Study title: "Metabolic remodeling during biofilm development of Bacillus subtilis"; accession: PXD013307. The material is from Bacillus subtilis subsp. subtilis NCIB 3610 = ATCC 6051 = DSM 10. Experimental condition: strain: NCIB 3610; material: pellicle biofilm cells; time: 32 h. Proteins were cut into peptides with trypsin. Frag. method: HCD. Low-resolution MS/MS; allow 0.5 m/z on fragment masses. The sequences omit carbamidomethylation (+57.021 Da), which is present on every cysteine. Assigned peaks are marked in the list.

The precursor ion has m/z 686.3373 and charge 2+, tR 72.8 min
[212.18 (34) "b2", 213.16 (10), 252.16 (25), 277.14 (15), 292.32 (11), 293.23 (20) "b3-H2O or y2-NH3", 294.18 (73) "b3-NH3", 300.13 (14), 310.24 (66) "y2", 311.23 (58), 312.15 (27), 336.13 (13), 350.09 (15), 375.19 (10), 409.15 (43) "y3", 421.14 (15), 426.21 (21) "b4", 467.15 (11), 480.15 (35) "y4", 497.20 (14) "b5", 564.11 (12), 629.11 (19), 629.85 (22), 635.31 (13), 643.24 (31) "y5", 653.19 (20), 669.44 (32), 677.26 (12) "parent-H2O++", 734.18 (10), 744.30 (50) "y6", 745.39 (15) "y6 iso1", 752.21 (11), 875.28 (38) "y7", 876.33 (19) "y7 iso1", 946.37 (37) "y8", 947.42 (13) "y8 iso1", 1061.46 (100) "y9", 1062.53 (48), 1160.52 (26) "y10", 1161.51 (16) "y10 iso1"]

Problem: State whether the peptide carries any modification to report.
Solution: No reportable modification.

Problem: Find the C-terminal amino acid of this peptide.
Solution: Lysine, symbol K.

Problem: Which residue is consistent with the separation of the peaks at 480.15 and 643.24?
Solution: Here the gap is 163.09, a match for tyrosine (Y) with its residue mass of 163.06.

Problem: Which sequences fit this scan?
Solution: NPVDAMTYAVYK (99%)

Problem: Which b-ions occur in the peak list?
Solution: b2, b4 and b5.

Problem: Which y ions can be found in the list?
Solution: y2, y3, y4, y5, y6, y7, y8, y9 and y10.

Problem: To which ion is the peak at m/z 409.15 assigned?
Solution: Peak m/z 409.15 -> y3: the last 3 residues (VYK), charge 1+.

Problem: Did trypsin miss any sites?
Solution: No.